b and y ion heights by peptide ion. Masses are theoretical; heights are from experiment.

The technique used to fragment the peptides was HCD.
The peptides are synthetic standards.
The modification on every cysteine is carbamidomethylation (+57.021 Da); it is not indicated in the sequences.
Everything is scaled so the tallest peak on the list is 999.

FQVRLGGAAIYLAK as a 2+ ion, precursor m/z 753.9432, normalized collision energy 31
1013.589 = 999 = b(10)
1176.652 = 779 = b(11)
218.150 = 689 = y(2)
900.505 = 619 = b(9)
147.113 = 450 = y(1)
507.298 = 440 = b(10)^2
1289.736 = 400 = b(12)
450.756 = 390 = b(9)^2
331.234 = 330 = y(3)
494.297 = 320 = y(4)
1360.774 = 320 = b(13)
588.830 = 270 = b(11)^2
276.134 = 120 = b(2)
829.468 = 70 = b(8)
415.238 = 60 = b(8)^2
531.304 = 50 = b(4)
645.372 = 50 = b(12)^2
976.583 = 50 = y(10)
607.381 = 40 = y(5)
680.890 = 40 = b(13)^2
863.499 = 40 = y(9)
616.380 = 30 = y(12)^2
644.388 = 30 = b(5)
375.203 = 20 = b(3)
678.419 = 20 = y(6)
758.431 = 20 = b(7)
1132.684 = 20 = y(11)
1231.752 = 20 = y(12)
680.409 = 10 = y(13)^2

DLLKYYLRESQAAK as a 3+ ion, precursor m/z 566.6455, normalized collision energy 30
678.867 = 999 = y(11)^2
735.409 = 897 = y(12)^2
614.820 = 730 = y(10)^2
229.118 = 423 = b(2)
147.113 = 243 = y(1)
740.893 = 166 = b(12)^2
533.288 = 128 = y(9)^2
705.375 = 115 = b(11)^2
218.150 = 102 = y(2)
776.412 = 102 = b(13)^2
342.202 = 64 = b(3)
289.187 = 26 = y(3)
451.756 = 26 = y(8)^2
504.278 = 26 = y(5)
641.346 = 26 = b(10)^2
1065.569 = 26 = y(9)
395.214 = 13 = y(7)^2
902.505 = 13 = y(8)
1228.632 = 13 = y(10)

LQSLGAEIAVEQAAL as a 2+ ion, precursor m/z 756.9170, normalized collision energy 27
242.150 = 999 = b(2)
203.139 = 859 = y(2)
982.557 = 779 = b(10)
883.488 = 689 = b(9)
812.451 = 609 = b(8)
699.367 = 450 = b(7)
570.325 = 400 = b(6)
132.102 = 370 = y(1)
329.182 = 330 = b(3)
1111.599 = 320 = b(11)
531.277 = 290 = y(5)
402.235 = 260 = y(4)
274.176 = 220 = y(3)
701.383 = 200 = y(7)
1239.658 = 200 = b(12)
630.346 = 150 = y(6)
1310.695 = 130 = b(13)
814.467 = 60 = y(8)

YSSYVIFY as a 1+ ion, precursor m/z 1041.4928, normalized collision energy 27
600.266 = 999 = b(5)
501.198 = 470 = b(4)
338.135 = 460 = b(3)
251.103 = 370 = b(2)
329.150 = 360 = y(2)
713.350 = 330 = b(6)
860.419 = 130 = b(7)
442.234 = 60 = y(3)
182.081 = 30 = y(1)

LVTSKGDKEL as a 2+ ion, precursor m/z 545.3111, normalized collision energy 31
877.463 = 999 = y(8)
213.160 = 490 = b(2)
439.235 = 480 = y(8)^2
488.769 = 390 = y(9)^2
479.764 = 350 = b(9)^2
776.415 = 190 = y(7)
561.288 = 160 = y(5)
829.478 = 110 = b(8)
689.383 = 100 = y(6)
976.531 = 100 = y(9)
314.207 = 90 = b(3)
701.383 = 60 = b(7)
132.102 = 50 = y(1)
388.711 = 40 = y(7)^2
389.239 = 40 = y(3)
958.520 = 40 = b(9)
261.145 = 20 = y(2)
345.195 = 20 = y(6)^2
401.239 = 20 = b(4)
529.334 = 20 = b(5)
586.356 = 10 = b(6)

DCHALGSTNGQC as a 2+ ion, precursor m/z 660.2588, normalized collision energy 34
179.048 = 999 = y(1)
484.161 = 450 = b(4)
413.124 = 270 = b(3)
597.245 = 230 = b(5)
654.266 = 140 = b(6)
741.298 = 60 = b(7)
307.107 = 40 = y(2)
507.209 = 40 = b(10)^2
1013.411 = 40 = b(10)
364.129 = 30 = y(3)
956.389 = 30 = b(9)
1141.469 = 30 = b(11)
579.219 = 20 = y(5)
842.346 = 20 = b(8)
276.065 = 10 = b(2)

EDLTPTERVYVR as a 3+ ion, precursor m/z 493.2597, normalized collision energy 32
510.285 = 999 = y(8)^2
560.809 = 240 = y(9)^2
617.351 = 180 = y(10)^2
461.759 = 80 = y(7)^2
674.865 = 60 = y(11)^2
175.119 = 50 = y(1)
245.077 = 40 = b(2)
346.714 = 30 = y(5)^2
411.235 = 20 = y(6)^2
536.319 = 10 = y(4)

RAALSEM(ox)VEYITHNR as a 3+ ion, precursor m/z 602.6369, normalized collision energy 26
527.268 = 999 = y(4)
803.416 = 916 = y(6)
640.353 = 694 = y(5)
775.377 = 638 = b(7)
932.458 = 472 = y(7)
628.341 = 444 = b(6)
388.192 = 416 = b(7)^2
1003.488 = 416 = b(9)
402.212 = 305 = y(6)^2
502.247 = 305 = b(9)^2
426.221 = 278 = y(3)
874.445 = 278 = b(8)
466.733 = 222 = y(7)^2
412.267 = 194 = b(4)
437.726 = 194 = b(8)^2
264.138 = 166 = y(4)^2
1166.551 = 166 = b(10)
289.162 = 139 = y(2)
583.779 = 139 = b(10)^2
1031.527 = 139 = y(8)
320.680 = 111 = y(5)^2
499.299 = 111 = b(5)
516.267 = 111 = y(8)^2
589.785 = 111 = y(9)^2
213.614 = 83 = y(3)^2
175.119 = 55 = y(1)
690.845 = 55 = b(12)^2
759.375 = 28 = b(13)^2
816.396 = 28 = b(14)^2
825.401 = 28 = y(14)^2
1279.635 = 28 = b(11)

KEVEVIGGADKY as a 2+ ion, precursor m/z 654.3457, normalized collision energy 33
610.283 = 999 = y(6)
1050.547 = 838 = y(10)
998.515 = 773 = b(10)
723.367 = 741 = y(7)
310.176 = 676 = y(2)
585.324 = 644 = b(5)
698.408 = 612 = b(6)
951.478 = 548 = y(9)
822.436 = 451 = y(8)
1179.589 = 419 = y(11)
357.213 = 387 = b(3)
182.081 = 354 = y(1)
883.488 = 322 = b(9)
258.145 = 290 = b(2)
486.256 = 258 = b(4)
553.262 = 258 = y(5)
425.203 = 193 = y(3)
812.451 = 161 = b(8)
496.240 = 129 = y(4)
755.430 = 97 = b(7)

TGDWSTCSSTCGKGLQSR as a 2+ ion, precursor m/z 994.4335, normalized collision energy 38
560.315 = 999 = y(5)
1180.574 = 839 = y(11)
274.103 = 789 = b(3)
745.432 = 739 = y(7)
1093.542 = 719 = y(10)
1340.604 = 709 = y(12)
905.462 = 509 = y(8)
1441.652 = 410 = y(13)
1006.510 = 370 = y(9)
175.119 = 350 = y(1)
262.151 = 310 = y(2)
390.210 = 310 = y(3)
1528.684 = 250 = y(14)
670.806 = 210 = y(12)^2
721.330 = 200 = y(13)^2
159.076 = 190 = b(2)
460.183 = 120 = b(4)
503.294 = 110 = y(4)
688.410 = 110 = y(6)